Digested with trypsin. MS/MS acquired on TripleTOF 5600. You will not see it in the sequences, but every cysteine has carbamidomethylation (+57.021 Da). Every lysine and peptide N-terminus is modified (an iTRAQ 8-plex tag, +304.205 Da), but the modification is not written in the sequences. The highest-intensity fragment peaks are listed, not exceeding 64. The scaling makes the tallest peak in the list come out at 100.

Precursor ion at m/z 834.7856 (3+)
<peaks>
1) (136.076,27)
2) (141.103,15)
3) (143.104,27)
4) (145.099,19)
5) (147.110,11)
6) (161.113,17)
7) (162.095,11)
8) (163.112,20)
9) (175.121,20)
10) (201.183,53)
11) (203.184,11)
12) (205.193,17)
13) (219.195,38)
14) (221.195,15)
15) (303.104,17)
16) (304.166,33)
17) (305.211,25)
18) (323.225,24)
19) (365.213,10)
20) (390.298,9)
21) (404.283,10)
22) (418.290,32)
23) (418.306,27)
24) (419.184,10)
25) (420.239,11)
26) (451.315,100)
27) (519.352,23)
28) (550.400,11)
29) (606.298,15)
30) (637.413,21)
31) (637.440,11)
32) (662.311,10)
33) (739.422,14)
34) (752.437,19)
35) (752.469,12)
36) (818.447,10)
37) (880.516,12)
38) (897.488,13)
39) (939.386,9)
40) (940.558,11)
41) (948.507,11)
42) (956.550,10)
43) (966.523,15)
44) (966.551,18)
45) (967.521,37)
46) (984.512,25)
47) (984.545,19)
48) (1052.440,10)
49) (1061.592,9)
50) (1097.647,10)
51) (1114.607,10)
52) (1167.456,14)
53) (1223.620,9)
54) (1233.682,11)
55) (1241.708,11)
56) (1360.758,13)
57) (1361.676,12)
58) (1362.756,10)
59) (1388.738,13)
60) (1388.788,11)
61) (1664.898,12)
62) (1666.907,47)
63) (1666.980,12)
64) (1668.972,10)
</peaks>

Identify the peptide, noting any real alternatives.
* ITYGTGSISGFFSQDSVK [0.99]

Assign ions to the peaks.
451.315	y1
967.521	y6
418.290	b1
136.076	Y immonium
305.211	cleaved tag
519.352	b2
637.413	y3
752.437	y4
984.545	b7
966.523	b7-H2O
739.422	b4
897.488	b6
1388.738	b11
880.516	y5
1114.607	y7
390.298	a1

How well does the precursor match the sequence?
Calculation gives m/z 834.7827, hence an error of +3.5 ppm.